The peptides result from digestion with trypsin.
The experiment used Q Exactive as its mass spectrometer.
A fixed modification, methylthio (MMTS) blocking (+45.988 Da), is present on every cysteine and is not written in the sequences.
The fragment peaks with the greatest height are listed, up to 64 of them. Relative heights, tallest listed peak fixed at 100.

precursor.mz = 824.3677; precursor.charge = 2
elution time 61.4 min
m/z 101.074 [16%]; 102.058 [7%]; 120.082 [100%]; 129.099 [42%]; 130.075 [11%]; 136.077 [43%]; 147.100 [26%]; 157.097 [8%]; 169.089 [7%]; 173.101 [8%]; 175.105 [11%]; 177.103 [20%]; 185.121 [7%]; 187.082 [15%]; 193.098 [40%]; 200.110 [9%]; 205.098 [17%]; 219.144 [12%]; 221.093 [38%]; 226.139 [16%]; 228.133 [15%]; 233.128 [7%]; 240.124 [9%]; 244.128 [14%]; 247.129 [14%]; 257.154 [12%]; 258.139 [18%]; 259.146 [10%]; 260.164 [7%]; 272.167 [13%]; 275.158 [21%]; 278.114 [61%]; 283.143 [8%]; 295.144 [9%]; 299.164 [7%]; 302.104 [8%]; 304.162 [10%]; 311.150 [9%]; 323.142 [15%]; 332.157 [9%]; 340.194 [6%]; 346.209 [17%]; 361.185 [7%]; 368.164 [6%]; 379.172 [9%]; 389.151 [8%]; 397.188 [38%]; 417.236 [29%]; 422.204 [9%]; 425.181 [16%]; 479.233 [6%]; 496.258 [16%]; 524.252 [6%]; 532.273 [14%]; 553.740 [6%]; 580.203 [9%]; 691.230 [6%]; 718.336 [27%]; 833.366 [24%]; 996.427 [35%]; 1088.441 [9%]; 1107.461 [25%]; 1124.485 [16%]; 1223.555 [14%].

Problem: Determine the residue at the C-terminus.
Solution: K, lysine.

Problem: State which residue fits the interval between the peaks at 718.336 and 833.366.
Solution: Here the gap is 115.030, a match for aspartate (D) with its residue mass of 115.027.

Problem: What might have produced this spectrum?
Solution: GYGFVQYDGEDAAQK 0.99

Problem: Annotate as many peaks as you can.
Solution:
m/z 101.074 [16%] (?); 102.058 [7%] (?); 120.082 [100%] (imm. F); 129.099 [42%] (?); 130.075 [11%] (?); 136.077 [43%] (imm. Y); 147.100 [26%] (?); 157.097 [8%] (?); 169.089 [7%] (?); 173.101 [8%] (?); 175.105 [11%] (?); 177.103 [20%] (int. GF-CO); 185.121 [7%] (?); 187.082 [15%] (?); 193.098 [40%] (a2+); 200.110 [9%] (?); 205.098 [17%] (int. GF); 219.144 [12%] (?); 221.093 [38%] (b2+); 226.139 [16%] (?); 228.133 [15%] (int. VQ); 233.128 [7%] (?); 240.124 [9%] (?); 244.128 [14%] (?); 247.129 [14%] (?); 257.154 [12%] (?); 258.139 [18%] (?); 259.146 [10%] (?); 260.164 [7%] (?); 272.167 [13%] (?); 275.158 [21%] (?); 278.114 [61%] (b3+); 283.143 [8%] (?); 295.144 [9%] (?); 299.164 [7%] (?); 302.104 [8%] (?); 304.162 [10%] (?); 311.150 [9%] (?); 323.142 [15%] (?); 332.157 [9%] (?); 340.194 [6%] (?); 346.209 [17%] (y3+); 361.185 [7%] (?); 368.164 [6%] (int. YGF); 379.172 [9%] (?); 389.151 [8%] (?); 397.188 [38%] (a4+); 417.236 [29%] (?); 422.204 [9%] (?); 425.181 [16%] (b4+); 479.233 [6%] (?); 496.258 [16%] (a5+); 524.252 [6%] (b5+); 532.273 [14%] (y5+); 553.740 [6%] (y10-H2O++); 580.203 [9%] (?); 691.230 [6%] (?); 718.336 [27%] (y7+); 833.366 [24%] (y8+); 996.427 [35%] (y9+); 1088.441 [9%] (?); 1107.461 [25%] (y10-NH3+); 1124.485 [16%] (y10+); 1223.555 [14%] (y11+).

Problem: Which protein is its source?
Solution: Polyadenylate-binding protein (LOC102585145, M1CF88), residues 150 to 164 (other genes whose proteins hold it: 1).

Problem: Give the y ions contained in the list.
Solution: y3, y5, y7, y8, y9, y10 and y11.